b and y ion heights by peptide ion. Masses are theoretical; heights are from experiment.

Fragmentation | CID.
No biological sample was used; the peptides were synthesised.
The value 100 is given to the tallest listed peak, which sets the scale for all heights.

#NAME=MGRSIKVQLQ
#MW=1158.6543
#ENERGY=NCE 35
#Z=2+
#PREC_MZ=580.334
1) 189.07 (1%) <b2>
2) 260.16 (26%) <y2>
3) 308.19 (1%) <y5²⁺>
4) 337.19 (6%) <b6²⁺>
5) 345.17 (8%) <b3>
6) 386.73 (4%) <b7²⁺>
7) 388.22 (8%) <y3>
8) 408.25 (1%) <y7²⁺>
9) 432.20 (5%) <b4>
10) 450.76 (12%) <b8²⁺>
11) 486.30 (1%) <y8²⁺>
12) 487.29 (7%) <y4>
13) 507.30 (100%) <b9²⁺>
14) 514.81 (5%) <y9²⁺>
15) 545.29 (38%) <b5>
16) 615.38 (8%) <y5>
17) 673.38 (34%) <b6>
18) 728.47 (2%) <y6>
19) 772.45 (40%) <b7>
20) 815.50 (5%) <y7>
21) 900.51 (44%) <b8>
22) 1013.59 (12%) <b9>

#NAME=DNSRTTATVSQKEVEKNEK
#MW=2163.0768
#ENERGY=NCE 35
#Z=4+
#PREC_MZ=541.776
1) 216.45 (1%) <y5³⁺>
2) 230.08 (6%) <b2>
3) 237.11 (1%) <b4²⁺>
4) 249.47 (1%) <y6³⁺>
5) 259.65 (2%) <y4²⁺>
6) 276.16 (2%) <y2>
7) 287.63 (1%) <b5²⁺>
8) 292.49 (1%) <y7³⁺>
9) 317.11 (1%) <b3>
10) 324.17 (3%) <y5²⁺>
11) 335.19 (1%) <y8³⁺>
12) 338.16 (3%) <b6²⁺>
13) 373.68 (15%) <b7²⁺>
14) 373.71 (15%) <y6²⁺>
15) 377.87 (1%) <y9³⁺>
16) 390.20 (5%) <y3>
17) 406.88 (29%) <y10³⁺>
18) 424.20 (9%) <b8²⁺>
19) 438.23 (4%) <y7²⁺>
20) 439.91 (25%) <y11³⁺>
21) 473.57 (52%) <b13³⁺>
22) 473.59 (52%) <y12³⁺>
23) 473.73 (52%) <b9²⁺>
24) 497.27 (22%) <y13³⁺>
25) 502.27 (7%) <y8²⁺>
26) 506.59 (11%) <b14³⁺>
27) 517.25 (12%) <b10²⁺>
28) 518.29 (23%) <y4>
29) 530.95 (17%) <y14³⁺>
30) 549.60 (1%) <b15³⁺>
31) 564.63 (3%) <y15³⁺>
32) 566.30 (9%) <y9²⁺>
33) 574.26 (6%) <b5>
34) 592.30 (5%) <b16³⁺>
35) 609.82 (99%) <y10²⁺>
36) 616.67 (9%) <y16³⁺>
37) 630.32 (5%) <b17³⁺>
38) 647.34 (8%) <y5>
39) 659.35 (88%) <y11²⁺>
40) 673.33 (22%) <b18³⁺>
41) 675.31 (14%) <b6>
42) 683.69 (6%) <y18³⁺>
43) 709.85 (100%) <b13²⁺>
44) 709.88 (100%) <y12²⁺>
45) 745.40 (38%) <y13²⁺>
46) 746.34 (30%) <b7>
47) 746.40 (30%) <y6>
48) 759.38 (3%) <b14²⁺>
49) 795.92 (2%) <y14²⁺>
50) 823.90 (3%) <b15²⁺>
51) 846.44 (2%) <y15²⁺>
52) 847.39 (16%) <b8>
53) 875.45 (4%) <y7>
54) 887.95 (1%) <b16²⁺>
55) 944.97 (1%) <b17²⁺>
56) 946.46 (4%) <b9>
57) 968.01 (1%) <y17²⁺>
58) 1003.54 (2%) <y8>
59) 1025.03 (1%) <y18²⁺>
60) 1033.49 (1%) <b10>
61) 1161.55 (1%) <b11>
62) 1218.63 (1%) <y10>

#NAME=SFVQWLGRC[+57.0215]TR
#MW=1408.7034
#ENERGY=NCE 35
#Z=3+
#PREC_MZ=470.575
1) 175.12 (1%) <y1>
2) 218.60 (1%) <y3²⁺>
3) 235.11 (11%) <b2>
4) 276.17 (1%) <y2>
5) 296.65 (1%) <y4²⁺>
6) 325.16 (6%) <y5²⁺>
7) 334.18 (3%) <b3>
8) 381.71 (2%) <y6²⁺>
9) 436.20 (1%) <y3>
10) 462.23 (2%) <b4>
11) 474.75 (1%) <y7²⁺>
12) 487.76 (1%) <b8²⁺>
13) 538.77 (20%) <y8²⁺>
14) 588.31 (100%) <y9²⁺>
15) 592.30 (1%) <y4>
16) 618.30 (1%) <b10²⁺>
17) 648.31 (1%) <b5>
18) 649.32 (1%) <y5>
19) 661.84 (2%) <y10²⁺>
20) 761.40 (1%) <b6>
21) 762.40 (1%) <y6>
22) 818.42 (1%) <b7>
23) 974.52 (1%) <b8>

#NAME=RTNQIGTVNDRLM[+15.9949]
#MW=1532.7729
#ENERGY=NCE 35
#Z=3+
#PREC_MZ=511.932
1) 166.05 (5%) <y1>
2) 186.60 (1%) <b3²⁺>
3) 218.12 (1%) <y3²⁺>
4) 250.63 (4%) <b4²⁺>
5) 258.16 (1%) <b2>
6) 275.64 (1%) <y4²⁺>
7) 279.14 (5%) <y2>
8) 307.17 (7%) <b5²⁺>
9) 332.66 (4%) <y5²⁺>
10) 335.69 (3%) <b6²⁺>
11) 372.20 (3%) <b3>
12) 382.19 (6%) <y6²⁺>
13) 386.21 (7%) <b7²⁺>
14) 432.72 (4%) <y7²⁺>
15) 435.74 (18%) <b8²⁺>
16) 461.23 (7%) <y8²⁺>
17) 492.76 (10%) <b9²⁺>
18) 500.26 (100%) <b4>
19) 517.77 (1%) <y9²⁺>
20) 550.27 (13%) <y4>
21) 550.28 (13%) <b10²⁺>
22) 581.80 (1%) <y10²⁺>
23) 613.34 (12%) <b5>
24) 628.33 (6%) <b11²⁺>
25) 664.31 (68%) <y5>
26) 670.36 (4%) <b6>
27) 684.87 (25%) <b12²⁺>
28) 689.34 (1%) <y12²⁺>
29) 763.38 (4%) <y6>
30) 771.41 (6%) <b7>
31) 864.42 (1%) <y7>
32) 870.48 (2%) <b8>
33) 921.45 (5%) <y8>
34) 1034.53 (1%) <y9>
35) 1099.55 (1%) <b10>
36) 1162.59 (1%) <y10>

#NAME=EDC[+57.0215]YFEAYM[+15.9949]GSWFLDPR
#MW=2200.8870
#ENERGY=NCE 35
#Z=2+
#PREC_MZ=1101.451
1) 387.20 (26%) <y3>
2) 405.11 (3%) <b3>
3) 489.25 (1%) <y8²⁺>
4) 500.28 (11%) <y4>
5) 568.17 (4%) <b4>
6) 644.29 (1%) <y10²⁺>
7) 647.35 (63%) <y5>
8) 715.24 (12%) <b5>
9) 744.33 (1%) <y12²⁺>
10) 817.87 (7%) <y13²⁺>
11) 833.43 (56%) <y6>
12) 844.28 (17%) <b6>
13) 899.40 (7%) <y14²⁺>
14) 915.32 (31%) <b7>
15) 920.46 (20%) <y7>
16) 977.48 (77%) <y8>
17) 979.42 (16%) <y15²⁺>
18) 1036.93 (6%) <y16²⁺>
19) 1078.38 (34%) <b8>
20) 1124.52 (66%) <y9>
21) 1225.42 (37%) <b9>
22) 1282.44 (9%) <b10>
23) 1287.58 (88%) <y10>
24) 1358.62 (73%) <y11>
25) 1369.47 (23%) <b11>
26) 1487.66 (40%) <y12>
27) 1555.55 (33%) <b12>
28) 1634.73 (21%) <y13>
29) 1702.62 (21%) <b13>
30) 1797.79 (24%) <y14>
31) 1815.70 (51%) <b14>
32) 1930.73 (100%) <b15>

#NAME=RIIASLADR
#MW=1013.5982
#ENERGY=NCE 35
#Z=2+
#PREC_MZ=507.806
1) 175.12 (40%) <y1>
2) 270.19 (2%) <b2>
3) 271.18 (1%) <b5²⁺>
4) 281.15 (1%) <y5²⁺>
5) 290.15 (1%) <y2>
6) 361.18 (1%) <y3>
7) 363.24 (1%) <b7²⁺>
8) 373.21 (1%) <y7²⁺>
9) 383.28 (3%) <b3>
10) 420.75 (1%) <b8²⁺>
11) 429.76 (1%) <y8²⁺>
12) 454.31 (4%) <b4>
13) 474.27 (2%) <y4>
14) 541.35 (6%) <b5>
15) 561.30 (5%) <y5>
16) 632.34 (9%) <y6>
17) 654.43 (13%) <b6>
18) 725.47 (18%) <b7>
19) 745.42 (21%) <y7>
20) 840.49 (100%) <b8>
21) 858.50 (30%) <y8>

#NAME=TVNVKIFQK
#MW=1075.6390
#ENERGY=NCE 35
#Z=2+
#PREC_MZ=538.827
1) 201.12 (14%) <b2>
2) 268.17 (1%) <y4²⁺>
3) 271.67 (1%) <b5²⁺>
4) 275.17 (3%) <y2>
5) 315.17 (17%) <b3>
6) 328.21 (1%) <b6²⁺>
7) 332.21 (1%) <y5²⁺>
8) 381.75 (2%) <y6²⁺>
9) 414.23 (8%) <b4>
10) 422.24 (15%) <y3>
11) 438.77 (100%) <y7²⁺>
12) 465.77 (1%) <b8²⁺>
13) 488.30 (11%) <y8²⁺>
14) 535.32 (1%) <y4>
15) 542.33 (1%) <b5>
16) 655.41 (10%) <b6>
17) 663.42 (36%) <y5>
18) 762.49 (17%) <y6>
19) 802.48 (7%) <b7>
20) 876.53 (57%) <y7>
21) 930.54 (13%) <b8>
22) 975.60 (1%) <y8>

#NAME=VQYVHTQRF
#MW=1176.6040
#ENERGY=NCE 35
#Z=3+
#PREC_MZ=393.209
1) 166.09 (1%) <y1>
2) 228.13 (20%) <b2>
3) 276.15 (1%) <y4²⁺>
4) 314.17 (4%) <b5²⁺>
5) 322.19 (1%) <y2>
6) 344.68 (16%) <y5²⁺>
7) 364.69 (1%) <b6²⁺>
8) 391.20 (1%) <b3>
9) 394.21 (1%) <y6²⁺>
10) 428.72 (1%) <b7²⁺>
11) 450.25 (2%) <y3>
12) 475.75 (100%) <y7²⁺>
13) 490.27 (1%) <b4>
14) 506.77 (1%) <b8²⁺>
15) 539.78 (40%) <y8²⁺>
16) 551.29 (6%) <y4>
17) 627.32 (1%) <b5>
18) 688.35 (2%) <y5>
19) 787.42 (1%) <y6>

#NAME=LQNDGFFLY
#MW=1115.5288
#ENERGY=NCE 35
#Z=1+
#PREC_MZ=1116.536
1) 356.19 (2%) <b3>
2) 442.23 (1%) <y3>
3) 471.22 (11%) <b4>
4) 528.24 (13%) <b5>
5) 589.30 (1%) <y4>
6) 646.32 (4%) <y5>
7) 675.31 (42%) <b6>
8) 761.35 (5%) <y6>
9) 822.38 (37%) <b7>
10) 875.39 (25%) <y7>
11) 935.46 (100%) <b8>
12) 1003.45 (2%) <y8>

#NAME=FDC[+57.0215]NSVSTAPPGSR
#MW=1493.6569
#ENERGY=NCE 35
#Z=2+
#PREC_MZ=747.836
1) 262.15 (1%) <y2>
2) 263.10 (1%) <b2>
3) 319.17 (1%) <y3>
4) 343.19 (1%) <y7²⁺>
5) 416.23 (4%) <y4>
6) 423.13 (1%) <b3>
7) 436.24 (1%) <y9²⁺>
8) 513.28 (100%) <y5>
9) 537.18 (1%) <b4>
10) 584.32 (11%) <y6>
11) 616.79 (4%) <y12²⁺>
12) 624.21 (2%) <b5>
13) 674.30 (1%) <y13²⁺>
14) 685.36 (7%) <y7>
15) 723.28 (9%) <b6>
16) 772.39 (27%) <y8>
17) 810.31 (1%) <b7>
18) 871.46 (5%) <y9>
19) 911.36 (3%) <b8>
20) 958.50 (2%) <y10>
21) 982.39 (31%) <b9>
22) 1072.54 (2%) <y11>
23) 1079.45 (1%) <b10>
24) 1176.50 (1%) <b11>
25) 1232.57 (1%) <y12>
26) 1233.52 (1%) <b12>
27) 1320.55 (1%) <b13>
28) 1347.60 (1%) <y13>

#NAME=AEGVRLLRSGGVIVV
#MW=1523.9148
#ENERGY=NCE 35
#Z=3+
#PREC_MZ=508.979
1) 201.09 (1%) <b2>
2) 217.15 (11%) <y2>
3) 257.14 (1%) <b5²⁺>
4) 258.11 (1%) <b3>
5) 313.68 (1%) <b6²⁺>
6) 330.24 (1%) <y3>
7) 357.18 (1%) <b4>
8) 370.23 (1%) <b7²⁺>
9) 393.75 (1%) <y8²⁺>
10) 429.31 (1%) <y4>
11) 448.28 (1%) <b8²⁺>
12) 450.29 (1%) <y9²⁺>
13) 486.33 (2%) <y5>
14) 491.79 (4%) <b9²⁺>
15) 506.83 (1%) <y10²⁺>
16) 513.28 (1%) <b5>
17) 520.30 (1%) <b10²⁺>
18) 543.35 (1%) <y6>
19) 548.81 (1%) <b11²⁺>
20) 598.35 (11%) <b12²⁺>
21) 626.36 (1%) <b6>
22) 630.38 (1%) <y7>
23) 662.92 (3%) <y13²⁺>
24) 704.43 (100%) <b14²⁺>
25) 727.45 (1%) <y14²⁺>
26) 739.45 (1%) <b7>
27) 786.48 (1%) <y8>
28) 895.55 (1%) <b8>
29) 899.57 (1%) <y9>
30) 982.58 (1%) <b9>
31) 1039.60 (1%) <b10>